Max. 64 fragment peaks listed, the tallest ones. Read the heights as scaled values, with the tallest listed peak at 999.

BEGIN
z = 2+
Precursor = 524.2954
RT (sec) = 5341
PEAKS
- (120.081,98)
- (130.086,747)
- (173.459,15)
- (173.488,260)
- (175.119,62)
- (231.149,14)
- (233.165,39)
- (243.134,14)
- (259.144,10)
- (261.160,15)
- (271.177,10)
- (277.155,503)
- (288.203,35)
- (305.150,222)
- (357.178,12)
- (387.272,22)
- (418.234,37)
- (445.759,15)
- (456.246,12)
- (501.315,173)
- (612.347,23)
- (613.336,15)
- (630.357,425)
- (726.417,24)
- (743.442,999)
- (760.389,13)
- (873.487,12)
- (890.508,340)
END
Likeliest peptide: K(+58.01)PFTEVIR, very low, 35%; QAAWRFIR, very low, 10%
Observed mass: 1046.576 Da
Peak identities, taking the likeliest candidate: immonium F at 120.08, y1 at 175.12, y2-NH3 at 271.18, y2 at 288.20, y3 at 387.27, b6 at 760.39

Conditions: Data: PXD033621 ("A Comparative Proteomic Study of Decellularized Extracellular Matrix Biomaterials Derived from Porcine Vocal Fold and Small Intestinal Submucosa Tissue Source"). Organism(s): Sus scrofa. Conditions of this sample: material: vocal fold; treatment: native (not decellularized). Protein cleavage by trypsin. Source instrument: Orbitrap Fusion.